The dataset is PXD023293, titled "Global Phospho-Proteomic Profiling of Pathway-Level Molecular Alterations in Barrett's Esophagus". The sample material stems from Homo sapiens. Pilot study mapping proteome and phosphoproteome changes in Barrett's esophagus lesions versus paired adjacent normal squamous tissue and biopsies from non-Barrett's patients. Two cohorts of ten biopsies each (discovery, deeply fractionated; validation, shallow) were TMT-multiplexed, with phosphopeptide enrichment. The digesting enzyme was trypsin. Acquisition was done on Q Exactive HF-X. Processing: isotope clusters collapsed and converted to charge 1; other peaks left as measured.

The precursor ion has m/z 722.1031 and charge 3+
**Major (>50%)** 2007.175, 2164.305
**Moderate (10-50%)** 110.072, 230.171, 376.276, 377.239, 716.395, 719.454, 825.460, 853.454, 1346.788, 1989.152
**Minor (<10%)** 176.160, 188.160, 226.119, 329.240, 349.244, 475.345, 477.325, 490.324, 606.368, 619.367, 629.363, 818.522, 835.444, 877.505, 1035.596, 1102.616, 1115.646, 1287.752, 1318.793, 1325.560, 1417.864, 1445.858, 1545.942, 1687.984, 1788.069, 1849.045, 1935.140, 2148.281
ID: [+229.1629]-FLEQQNK[+229.1629]VLETK[+229.1629]
Confidence: almost certain, 99%
Mods: a TMT 6/10/11-plex tag on the N-terminus, a TMT 6/10/11-plex tag on K7 and a TMT 6/10/11-plex tag on K12
Formula: C90[13C]12H169N20[15N]3O27
Calculated monoisotopic mass: 2163.2872 Da
Matched intensity: 56%
Backbone bonds with an ion: 8 of 11
Precursor neutral mass: 2163.287 Da
What each peak is:
230.171  intact tag
349.244  a_1
376.276  y_1
377.239  b_1
477.325  y_2
490.324  b_2
606.368  y_3
619.367  b_3
719.454  y_4
818.522  y_5
1318.793  a_7
1346.788  b_7
1417.864  a_8
1445.858  b_8
1545.942  y_9
1687.984  b_10
1788.069  y_11
2164.305  p